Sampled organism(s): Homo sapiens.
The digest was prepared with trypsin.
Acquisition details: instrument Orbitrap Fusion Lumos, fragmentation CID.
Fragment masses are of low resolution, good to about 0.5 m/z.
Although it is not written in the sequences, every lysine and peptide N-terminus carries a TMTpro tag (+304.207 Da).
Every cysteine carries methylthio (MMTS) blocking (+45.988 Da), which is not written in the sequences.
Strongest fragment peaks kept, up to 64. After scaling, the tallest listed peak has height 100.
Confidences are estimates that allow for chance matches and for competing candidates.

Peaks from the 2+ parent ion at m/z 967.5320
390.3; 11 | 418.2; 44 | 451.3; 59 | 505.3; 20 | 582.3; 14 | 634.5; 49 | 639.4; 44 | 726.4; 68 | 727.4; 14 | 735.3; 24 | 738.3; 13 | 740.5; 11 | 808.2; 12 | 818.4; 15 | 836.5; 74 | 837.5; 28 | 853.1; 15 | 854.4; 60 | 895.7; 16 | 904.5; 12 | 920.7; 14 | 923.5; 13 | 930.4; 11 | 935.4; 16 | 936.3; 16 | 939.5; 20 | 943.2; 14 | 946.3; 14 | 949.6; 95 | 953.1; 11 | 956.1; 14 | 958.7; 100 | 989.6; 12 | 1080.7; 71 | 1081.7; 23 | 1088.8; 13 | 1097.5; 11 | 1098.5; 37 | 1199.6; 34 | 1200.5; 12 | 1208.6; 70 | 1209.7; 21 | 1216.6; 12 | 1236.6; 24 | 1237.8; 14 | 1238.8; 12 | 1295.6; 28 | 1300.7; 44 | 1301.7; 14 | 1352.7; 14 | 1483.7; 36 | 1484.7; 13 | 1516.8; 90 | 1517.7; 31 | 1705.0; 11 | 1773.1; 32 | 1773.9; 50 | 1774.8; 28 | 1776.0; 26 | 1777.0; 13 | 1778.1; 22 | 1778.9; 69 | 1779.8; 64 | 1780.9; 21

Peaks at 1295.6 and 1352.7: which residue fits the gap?
For a gap of 57.1, the match is glycine (G), with residue mass 57.0.

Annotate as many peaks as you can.
451.3 [y1], 582.3 [y2], 639.4 [y3], 726.4 [y4], 854.4 [y5], 1098.5 [y7], 1199.6 [y8], 1300.7 [y9], 1516.8 [y11], 418.2 [b1], 505.3 [b2], 634.5 [b3], 735.3 [b4], 836.5 [b5], 1080.7 [b7], 1208.6 [b8], 1295.6 [b9], 1352.7 [b10], 1483.7 [b11], 818.4 [b5-H2O], 390.3 [a1], 939.5 [a6], 958.7 [p-H2O^2+], 727.4 [y4 iso1], 837.5 [b5 iso1], 1081.7 [b7 iso1], 1200.5 [y8 iso1], 1209.7 [b8 iso1], 1301.7 [y9 iso1], 1484.7 [b11 iso1], 1517.7 [y11 iso1]

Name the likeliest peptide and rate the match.
ISETTMLQSGMK
Match confidence: confident, 99%

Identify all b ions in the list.
b1, b2, b3, b4, b5, b7, b8, b9, b10 and b11.

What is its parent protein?
Afadin (AFDN, P55196), residues 477 to 488.